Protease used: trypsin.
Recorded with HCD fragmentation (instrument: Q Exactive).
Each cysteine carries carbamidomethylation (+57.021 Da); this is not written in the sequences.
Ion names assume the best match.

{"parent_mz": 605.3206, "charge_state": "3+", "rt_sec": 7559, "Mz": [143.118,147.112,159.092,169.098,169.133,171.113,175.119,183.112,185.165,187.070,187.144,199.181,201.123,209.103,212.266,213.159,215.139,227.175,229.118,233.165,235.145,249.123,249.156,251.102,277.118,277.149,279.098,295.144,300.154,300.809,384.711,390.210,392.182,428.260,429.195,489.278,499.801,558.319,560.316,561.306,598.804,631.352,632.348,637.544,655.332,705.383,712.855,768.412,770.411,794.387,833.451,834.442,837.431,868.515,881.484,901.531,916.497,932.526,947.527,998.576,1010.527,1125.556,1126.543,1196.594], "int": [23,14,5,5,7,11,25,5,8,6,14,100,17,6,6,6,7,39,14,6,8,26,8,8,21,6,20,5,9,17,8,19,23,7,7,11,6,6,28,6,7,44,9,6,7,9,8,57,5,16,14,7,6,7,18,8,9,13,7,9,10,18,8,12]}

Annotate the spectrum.
AV-28 internal = 143.118, AV internal = 171.113, y1 = 175.119, AD internal = 187.070, a2 = 199.181, DL-28 internal = 201.123, HA internal = 209.103, b2 = 227.175, DL internal = 229.118, YD-28 internal = 251.102, YD internal = 279.098, DLA internal = 300.154, y8^2 = 384.711, y4 = 390.210, LYD internal = 392.182, LADQ(deam) internal = 429.195, y5 = 489.278, y6 = 560.316, y12^2 = 598.804, y7 = 631.352, y14^2 = 712.855, y8 = 768.412, y15^2 = 794.387, y9 = 881.484, y10 = 1010.527, y11 = 1125.556, y12 = 1196.594

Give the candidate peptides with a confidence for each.
LLYDLADQ(deam)LHAAVGASR, 98%

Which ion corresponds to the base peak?
m/z 199.181, ion a2, the first 2 residues (LL), charge 1+, minus CO.

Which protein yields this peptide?
Electron transfer flavoprotein subunit alpha, mitochondrial (Etfa, P13803), residues 233 to 249.